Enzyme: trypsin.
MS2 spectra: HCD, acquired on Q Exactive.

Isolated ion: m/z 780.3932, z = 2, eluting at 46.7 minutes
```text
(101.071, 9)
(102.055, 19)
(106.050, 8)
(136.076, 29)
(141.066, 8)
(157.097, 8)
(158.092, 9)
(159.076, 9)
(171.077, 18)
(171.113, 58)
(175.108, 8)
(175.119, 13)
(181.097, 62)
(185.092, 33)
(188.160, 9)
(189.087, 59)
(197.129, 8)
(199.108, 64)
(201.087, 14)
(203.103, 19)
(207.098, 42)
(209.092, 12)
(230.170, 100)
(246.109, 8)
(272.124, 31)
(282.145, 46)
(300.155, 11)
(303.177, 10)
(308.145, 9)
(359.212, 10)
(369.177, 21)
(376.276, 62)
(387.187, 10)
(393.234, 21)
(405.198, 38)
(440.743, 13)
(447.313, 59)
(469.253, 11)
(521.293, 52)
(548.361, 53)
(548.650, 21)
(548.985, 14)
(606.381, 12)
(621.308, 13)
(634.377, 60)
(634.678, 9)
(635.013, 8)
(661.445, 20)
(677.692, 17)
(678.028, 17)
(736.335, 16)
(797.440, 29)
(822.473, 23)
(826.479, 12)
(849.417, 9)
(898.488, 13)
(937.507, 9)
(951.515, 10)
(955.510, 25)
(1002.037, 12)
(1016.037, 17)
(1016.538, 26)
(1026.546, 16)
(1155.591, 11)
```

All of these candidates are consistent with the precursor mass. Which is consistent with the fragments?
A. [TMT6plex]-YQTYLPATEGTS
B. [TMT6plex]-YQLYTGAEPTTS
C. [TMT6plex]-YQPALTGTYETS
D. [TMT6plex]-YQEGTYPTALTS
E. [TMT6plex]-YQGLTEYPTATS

Pick B, [TMT6plex]-YQLYTGAEPTTS. Looking at matched b and y ions, we get 5 for A, 12 for B, 4 for C, 4 for D and 4 for E.

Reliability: 99%
Fragment matches:
mz,ion
101.071,imm Q
102.055,imm E
106.050,y1
136.076,imm Y
189.087,y2-H2O
207.098,y2
230.170,tag ion
282.145,PTT-H2O internal
300.155,PTT internal
308.145,y3
387.187,y4-H2O
393.234,b1
405.198,y4
521.293,b2
606.381,a3
634.377,b3
797.440,b4
898.488,b5
937.507,b6-H2O
955.510,b6
1026.546,b7
1155.591,b8